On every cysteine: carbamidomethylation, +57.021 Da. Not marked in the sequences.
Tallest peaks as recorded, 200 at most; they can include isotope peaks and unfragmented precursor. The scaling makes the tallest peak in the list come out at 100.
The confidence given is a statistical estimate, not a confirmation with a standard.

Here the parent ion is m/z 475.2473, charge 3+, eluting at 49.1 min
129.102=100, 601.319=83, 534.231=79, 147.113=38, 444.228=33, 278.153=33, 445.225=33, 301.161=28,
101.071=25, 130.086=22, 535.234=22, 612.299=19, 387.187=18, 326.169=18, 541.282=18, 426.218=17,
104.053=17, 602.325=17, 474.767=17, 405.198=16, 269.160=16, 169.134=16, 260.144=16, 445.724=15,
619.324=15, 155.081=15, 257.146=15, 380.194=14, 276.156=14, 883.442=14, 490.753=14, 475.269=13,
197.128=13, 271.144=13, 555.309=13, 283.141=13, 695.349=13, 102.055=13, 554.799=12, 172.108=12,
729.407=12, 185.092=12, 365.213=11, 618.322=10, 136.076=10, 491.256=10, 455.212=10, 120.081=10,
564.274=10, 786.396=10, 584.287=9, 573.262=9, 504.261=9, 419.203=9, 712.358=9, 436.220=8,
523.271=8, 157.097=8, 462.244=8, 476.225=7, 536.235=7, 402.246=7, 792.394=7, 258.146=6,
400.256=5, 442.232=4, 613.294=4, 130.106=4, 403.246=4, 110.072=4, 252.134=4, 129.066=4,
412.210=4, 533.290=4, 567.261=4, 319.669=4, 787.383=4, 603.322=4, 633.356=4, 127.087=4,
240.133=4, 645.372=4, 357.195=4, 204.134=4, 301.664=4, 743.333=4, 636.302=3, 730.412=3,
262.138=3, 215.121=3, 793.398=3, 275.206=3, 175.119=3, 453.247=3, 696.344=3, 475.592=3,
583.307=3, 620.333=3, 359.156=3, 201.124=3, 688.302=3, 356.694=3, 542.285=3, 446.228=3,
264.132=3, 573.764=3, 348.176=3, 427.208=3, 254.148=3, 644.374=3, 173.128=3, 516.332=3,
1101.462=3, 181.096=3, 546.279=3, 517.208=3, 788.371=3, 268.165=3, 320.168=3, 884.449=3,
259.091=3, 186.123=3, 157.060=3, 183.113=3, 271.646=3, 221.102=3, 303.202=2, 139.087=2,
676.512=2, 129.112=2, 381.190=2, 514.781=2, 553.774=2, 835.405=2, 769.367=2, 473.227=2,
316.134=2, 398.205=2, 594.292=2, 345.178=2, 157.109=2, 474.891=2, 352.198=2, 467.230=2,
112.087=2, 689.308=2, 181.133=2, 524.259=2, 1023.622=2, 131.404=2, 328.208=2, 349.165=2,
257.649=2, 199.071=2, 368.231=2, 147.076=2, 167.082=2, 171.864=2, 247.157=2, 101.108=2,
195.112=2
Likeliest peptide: KMPSPPGQPVEEK, 99%
Mods: none; Calculated mass: 1422.7177 Da; Precursor error: +1.7 ppm; Intensity explained: 50%; Protein match: Uncharacterized protein (NEMVEDRAFT_v1g243056, A7S5T0); Species: Nematostella vectensis; Neutral mass: 1422.720 Da; Residues whose order the peaks leave open: K1-M2
Fragment assignments:
| m/z | ion |
|---|---|
| 129.102 | y1-H2O |
| 601.319 | y5 |
| 147.113 | y1 |
| 444.228 | b4 |
| 301.161 | y5++ |
| 101.071 | imm. Q |
| 130.086 | y1-NH3 |
| 387.187 | y3-H2O |
| 326.169 | PVE internal |
| 541.282 | b5 |
| 426.218 | b4-H2O |
| 104.053 | imm. M |
| 602.325 | y5 isotope |
| 405.198 | y3 |
| 260.144 | b2 |
| 380.194 | PPGQ internal |
| 276.156 | y2 |
| 883.442 | y8 |
| 490.753 | y9++ |
| 271.144 | b5++ |
| 283.141 | PGQ internal |
| 695.349 | b7 |
| 102.055 | imm. E |
| 491.256 | y9++ isotope |
| 455.212 | PVEE internal |
| 564.274 | PSPPGQ internal |
| 786.396 | y7 |
| 584.287 | y5-NH3 |
| 504.261 | y4 |
| 712.358 | y6-NH3 |
| 436.220 | PSPPG internal |
| 523.271 | b5-H2O |
| 258.146 | y2-H2O |
| 442.232 | y8++ |
| 130.106 | y1-H2O isotope |
| 252.134 | PPG internal |
| 412.210 | b8++ |
| 319.669 | b6++ |
| 357.195 | b3 |
| 301.664 | y5++ isotope |
| 262.138 | b5-H2O++ |
| 583.307 | y5-H2O |
| 542.285 | b5 isotope |
| 348.176 | b7++ |
| 427.208 | b4-NH3 |
| 320.168 | b6++ isotope |
| 884.449 | y8 isotope |
| 271.646 | b5++ isotope |
| 769.367 | y7-NH3 |
| 316.134 | MPS internal |
| 524.259 | b5-NH3 |
| 101.108 | a1 |

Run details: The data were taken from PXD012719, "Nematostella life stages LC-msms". The origin of the sample is Nematostella vectensis. Enzyme used for proteolysis: trypsin. The peptide ions were fragmented by HCD; the mass spectrometer was Q Exactive.